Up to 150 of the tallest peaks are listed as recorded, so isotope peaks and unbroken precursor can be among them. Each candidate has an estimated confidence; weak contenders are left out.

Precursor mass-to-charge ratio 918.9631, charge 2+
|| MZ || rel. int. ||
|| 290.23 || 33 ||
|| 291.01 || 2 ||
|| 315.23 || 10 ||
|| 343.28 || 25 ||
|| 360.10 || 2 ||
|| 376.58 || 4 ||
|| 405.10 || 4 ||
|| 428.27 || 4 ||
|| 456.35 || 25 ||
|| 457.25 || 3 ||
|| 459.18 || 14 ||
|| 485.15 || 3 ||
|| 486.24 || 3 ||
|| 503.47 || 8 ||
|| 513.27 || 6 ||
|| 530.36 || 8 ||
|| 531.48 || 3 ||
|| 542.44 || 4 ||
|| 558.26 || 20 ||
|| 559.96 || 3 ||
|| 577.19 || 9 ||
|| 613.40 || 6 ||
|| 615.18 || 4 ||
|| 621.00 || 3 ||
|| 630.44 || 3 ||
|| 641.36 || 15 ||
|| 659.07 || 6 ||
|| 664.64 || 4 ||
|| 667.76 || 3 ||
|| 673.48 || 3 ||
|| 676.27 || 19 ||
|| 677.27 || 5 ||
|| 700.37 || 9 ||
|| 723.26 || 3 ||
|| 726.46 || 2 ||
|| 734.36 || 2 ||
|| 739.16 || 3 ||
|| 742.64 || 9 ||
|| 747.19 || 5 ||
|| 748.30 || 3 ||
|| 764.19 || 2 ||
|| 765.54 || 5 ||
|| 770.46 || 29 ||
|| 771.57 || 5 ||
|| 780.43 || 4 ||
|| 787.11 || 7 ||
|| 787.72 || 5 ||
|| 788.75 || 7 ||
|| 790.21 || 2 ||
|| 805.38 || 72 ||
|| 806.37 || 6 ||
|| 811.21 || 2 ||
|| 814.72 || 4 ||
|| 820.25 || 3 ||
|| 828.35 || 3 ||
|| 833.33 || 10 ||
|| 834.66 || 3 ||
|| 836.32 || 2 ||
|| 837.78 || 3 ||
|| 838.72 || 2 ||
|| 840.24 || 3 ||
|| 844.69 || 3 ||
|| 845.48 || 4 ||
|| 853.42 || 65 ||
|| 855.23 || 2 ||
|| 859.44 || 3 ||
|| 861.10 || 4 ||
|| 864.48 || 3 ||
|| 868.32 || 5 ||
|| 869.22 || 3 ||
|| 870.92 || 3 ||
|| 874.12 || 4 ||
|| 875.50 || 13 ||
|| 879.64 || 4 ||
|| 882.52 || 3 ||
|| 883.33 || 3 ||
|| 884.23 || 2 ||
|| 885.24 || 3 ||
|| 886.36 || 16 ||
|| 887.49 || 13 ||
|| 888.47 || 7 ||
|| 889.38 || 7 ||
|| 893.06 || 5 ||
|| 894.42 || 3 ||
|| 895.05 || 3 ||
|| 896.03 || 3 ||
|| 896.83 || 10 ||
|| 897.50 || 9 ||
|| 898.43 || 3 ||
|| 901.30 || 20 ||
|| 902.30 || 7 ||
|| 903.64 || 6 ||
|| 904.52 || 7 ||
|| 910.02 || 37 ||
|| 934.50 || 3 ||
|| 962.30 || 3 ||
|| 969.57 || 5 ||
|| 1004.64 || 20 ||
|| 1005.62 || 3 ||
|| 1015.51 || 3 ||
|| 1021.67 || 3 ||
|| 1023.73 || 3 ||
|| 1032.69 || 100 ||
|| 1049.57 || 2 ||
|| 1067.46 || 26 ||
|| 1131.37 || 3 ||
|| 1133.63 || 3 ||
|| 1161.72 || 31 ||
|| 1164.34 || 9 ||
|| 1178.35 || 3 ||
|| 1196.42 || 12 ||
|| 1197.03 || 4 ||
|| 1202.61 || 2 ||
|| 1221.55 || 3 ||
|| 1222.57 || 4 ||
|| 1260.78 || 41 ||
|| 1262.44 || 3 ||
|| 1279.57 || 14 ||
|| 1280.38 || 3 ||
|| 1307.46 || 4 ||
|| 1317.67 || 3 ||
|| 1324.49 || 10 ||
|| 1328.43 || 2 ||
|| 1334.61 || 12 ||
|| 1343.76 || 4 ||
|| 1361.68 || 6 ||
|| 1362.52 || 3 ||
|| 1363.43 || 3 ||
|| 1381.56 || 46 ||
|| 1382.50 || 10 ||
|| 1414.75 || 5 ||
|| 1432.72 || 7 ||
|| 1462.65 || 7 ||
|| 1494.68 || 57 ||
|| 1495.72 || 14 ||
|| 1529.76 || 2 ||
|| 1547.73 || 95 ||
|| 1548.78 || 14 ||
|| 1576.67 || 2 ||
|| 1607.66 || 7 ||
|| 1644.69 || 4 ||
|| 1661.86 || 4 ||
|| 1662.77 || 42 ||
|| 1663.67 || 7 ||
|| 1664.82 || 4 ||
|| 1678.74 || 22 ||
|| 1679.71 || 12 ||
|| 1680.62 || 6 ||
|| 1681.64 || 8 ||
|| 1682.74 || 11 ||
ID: (tmt)-ILGQEFDEVTADDR [99%]
Elemental formula: C76[13C]4H126N19[15N]O29
Theoretical neutral mass: 1835.9104 Da
Share of listed intensity explained: 58%
Bonds covered: 12 of 13
Protein: Fatty acid-binding protein, adipocyte (FABP4, P15090)
Protein positions: 66-79
Taxon: Homo sapiens
Neutral mass: 1835.912 Da
Residues whose order the peaks leave open: F6-D7
Peaks accounted for: 290.23 -> y2; 405.10 -> y3; 577.19 -> y5; 676.27 -> y6; 805.38 -> y7; 1067.46 -> y9; 1196.42 -> y10; 1324.49 -> y11; 1381.56 -> y12; 1494.68 -> y13; 343.28 -> b1; 456.35 -> b2; 513.27 -> b3; 641.36 -> b4; 770.46 -> b5; 1032.69 -> b7; 1161.72 -> b8; 1260.78 -> b9; 1361.68 -> b10; 1432.72 -> b11; 1547.73 -> b12; 1662.77 -> b13; 459.18 -> y4-17; 1015.51 -> b7-17; 1343.76 -> b10-18; 1414.75 -> b11-18; 1529.76 -> b12-18; 315.23 -> a1; 428.27 -> a2; 613.40 -> a4; 1133.63 -> a8; 910.02 -> precursor-18(2+); 457.25 -> b2+i; 677.27 -> y6+i; 771.57 -> b5+i; 806.37 -> y7+i; 1362.52 -> b10+i; 1382.50 -> y12+i; 1495.72 -> y13+i; 1548.78 -> b12+i; 1663.67 -> b13+i

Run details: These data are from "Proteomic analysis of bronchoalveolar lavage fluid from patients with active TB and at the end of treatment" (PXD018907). Material from Homo sapiens was analysed. Conditions of this sample: material: bronchoalveolar lavage fluid supernatant; mixed groups: active TB pretreatment and end of treatment in one TMT set; extract: albumin and IgG depleted, C18 StageTip fractionated peptides; fraction: fraction 2. Proteins were proteolysed with trypsin. Instrument: Orbitrap Fusion Lumos; fragmentation: CID. Expect fragment mass errors of up to 0.5 m/z.